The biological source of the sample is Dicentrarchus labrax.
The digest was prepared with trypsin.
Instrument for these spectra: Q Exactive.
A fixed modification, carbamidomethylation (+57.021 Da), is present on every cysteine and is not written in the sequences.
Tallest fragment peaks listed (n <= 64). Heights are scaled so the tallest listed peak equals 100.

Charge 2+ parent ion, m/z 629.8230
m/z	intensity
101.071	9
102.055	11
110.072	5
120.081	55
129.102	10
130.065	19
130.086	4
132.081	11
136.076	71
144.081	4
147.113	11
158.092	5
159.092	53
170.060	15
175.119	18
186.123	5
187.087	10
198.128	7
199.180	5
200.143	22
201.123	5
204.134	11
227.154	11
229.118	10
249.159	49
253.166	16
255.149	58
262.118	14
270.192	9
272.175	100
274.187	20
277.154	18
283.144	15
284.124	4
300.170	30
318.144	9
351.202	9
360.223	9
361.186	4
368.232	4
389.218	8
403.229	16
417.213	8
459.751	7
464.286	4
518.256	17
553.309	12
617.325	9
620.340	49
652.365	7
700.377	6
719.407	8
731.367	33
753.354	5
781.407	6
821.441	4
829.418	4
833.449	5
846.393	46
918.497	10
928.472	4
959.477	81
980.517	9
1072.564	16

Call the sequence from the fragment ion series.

Taking the precursor at m/z 629.8230 with its charge of 2+, we get a neutral mass of 1257.631 Da.

y series from the C-terminal end, starting value H2O + H+ (19.018):
y1 175.119: +156.101 = R
y2 274.187: +99.068 = V
y3 403.229: +129.042 = E
y4 518.256: +115.027 = D
y5 617.325: +99.069 = V
y6 731.367: +114.042 = N
y7 846.393: +115.026 = D
y8 959.477: +113.084 = L/I
y9 1072.564: +113.087 = L/I
What is left from the last y ion to MH+: 186.07 = W

The peptide that matches is WLLDNVDEVR, with a calculated mass of 1257.635 Da. Caveat: nothing in these steps tells L from I.

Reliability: 99%
Marked peaks: E immonium (102.06) | y1-NH3 (158.09) | W immonium (159.09) | y1 (175.12) | a2 (272.18) | y2 (274.19) | b2 (300.17) | y3 (403.23) | y4 (518.26) | y5 (617.33) | y6 (731.37) | y7 (846.39) | y8 (959.48) | y9 (1072.56)